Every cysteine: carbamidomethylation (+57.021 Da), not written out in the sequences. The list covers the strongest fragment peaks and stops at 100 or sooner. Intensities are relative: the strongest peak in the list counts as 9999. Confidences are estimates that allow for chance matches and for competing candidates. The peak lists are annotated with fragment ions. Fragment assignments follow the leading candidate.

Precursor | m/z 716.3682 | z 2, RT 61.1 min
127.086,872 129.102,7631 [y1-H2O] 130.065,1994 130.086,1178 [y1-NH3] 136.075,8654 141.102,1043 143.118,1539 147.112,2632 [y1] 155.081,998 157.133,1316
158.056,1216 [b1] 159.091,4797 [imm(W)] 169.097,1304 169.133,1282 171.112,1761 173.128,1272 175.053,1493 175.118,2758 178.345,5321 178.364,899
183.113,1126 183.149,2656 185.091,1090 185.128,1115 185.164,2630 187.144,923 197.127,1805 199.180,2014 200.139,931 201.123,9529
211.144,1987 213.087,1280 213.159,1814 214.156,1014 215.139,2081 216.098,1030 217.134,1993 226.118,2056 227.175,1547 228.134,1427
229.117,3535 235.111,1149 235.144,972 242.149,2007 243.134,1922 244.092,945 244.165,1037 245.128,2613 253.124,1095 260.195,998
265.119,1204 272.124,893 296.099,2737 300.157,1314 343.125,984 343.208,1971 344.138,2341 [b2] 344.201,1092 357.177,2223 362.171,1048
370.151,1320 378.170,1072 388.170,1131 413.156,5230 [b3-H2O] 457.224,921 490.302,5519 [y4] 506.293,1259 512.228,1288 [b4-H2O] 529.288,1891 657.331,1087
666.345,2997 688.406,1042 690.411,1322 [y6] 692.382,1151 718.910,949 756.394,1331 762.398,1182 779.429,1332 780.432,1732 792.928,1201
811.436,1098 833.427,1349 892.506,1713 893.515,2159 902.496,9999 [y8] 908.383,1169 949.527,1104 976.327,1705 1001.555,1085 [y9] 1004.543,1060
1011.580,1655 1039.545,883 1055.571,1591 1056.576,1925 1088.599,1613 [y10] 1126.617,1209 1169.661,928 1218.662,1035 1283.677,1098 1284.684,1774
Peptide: [Carbamyl]-NWSVPDSLPFVK (confidence 90%)
Formula: C67H98N16O19
Calculated mass: 1430.7194 Da
Mass error: +1.7 ppm
Bonds covered: 7 of 11
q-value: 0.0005
Observed mass: 1430.722 Da

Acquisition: Species sampled: Arabidopsis thaliana. Recorded for this sample: material: whole seedlings; time: 11 days old. Digested with trypsin. Instrument: Orbitrap Fusion Lumos (fragmentation by HCD).